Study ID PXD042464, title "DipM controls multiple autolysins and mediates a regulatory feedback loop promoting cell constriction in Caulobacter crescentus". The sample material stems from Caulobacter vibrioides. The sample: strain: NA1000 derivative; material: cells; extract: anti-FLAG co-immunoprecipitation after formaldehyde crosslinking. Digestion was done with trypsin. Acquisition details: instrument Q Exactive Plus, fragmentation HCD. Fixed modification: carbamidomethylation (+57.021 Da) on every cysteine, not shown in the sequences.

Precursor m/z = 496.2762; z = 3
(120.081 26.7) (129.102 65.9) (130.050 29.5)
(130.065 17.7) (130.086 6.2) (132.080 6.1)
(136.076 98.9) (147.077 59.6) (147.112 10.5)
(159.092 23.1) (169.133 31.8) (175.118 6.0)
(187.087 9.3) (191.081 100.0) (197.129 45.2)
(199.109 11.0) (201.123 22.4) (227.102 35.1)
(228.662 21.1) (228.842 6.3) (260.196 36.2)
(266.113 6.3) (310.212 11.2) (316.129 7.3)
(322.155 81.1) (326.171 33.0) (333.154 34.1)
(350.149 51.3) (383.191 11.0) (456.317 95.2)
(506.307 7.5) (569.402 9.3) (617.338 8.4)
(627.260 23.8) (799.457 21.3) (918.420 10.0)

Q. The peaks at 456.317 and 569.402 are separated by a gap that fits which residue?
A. The separation is 113.085, consistent with leucine or isoleucine (L/I) at residue mass 113.084.

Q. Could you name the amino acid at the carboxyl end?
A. K = lysine.

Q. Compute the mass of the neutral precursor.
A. That works out to 1485.807 Da: (m/z − 1.00728) × 3.

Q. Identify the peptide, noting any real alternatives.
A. YKPEVADDIPVLK
Estimated probability: 99%

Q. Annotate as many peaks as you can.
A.
129.102	y1-H2O
130.086	y1-NH3
136.076	Y immonium
147.112	y1
228.662	y4++
260.196	y2
310.212	internal IPV
326.171	internal PEV
456.317	y4
569.402	y5
627.260	internal PEVADD
799.457	y7
918.420	b8

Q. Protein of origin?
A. Methylmalonyl-CoA mutase (CCNA_02459, A0A0H3C9U4), residues 459 to 471.

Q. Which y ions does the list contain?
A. y1, y2, y4, y5 and y7.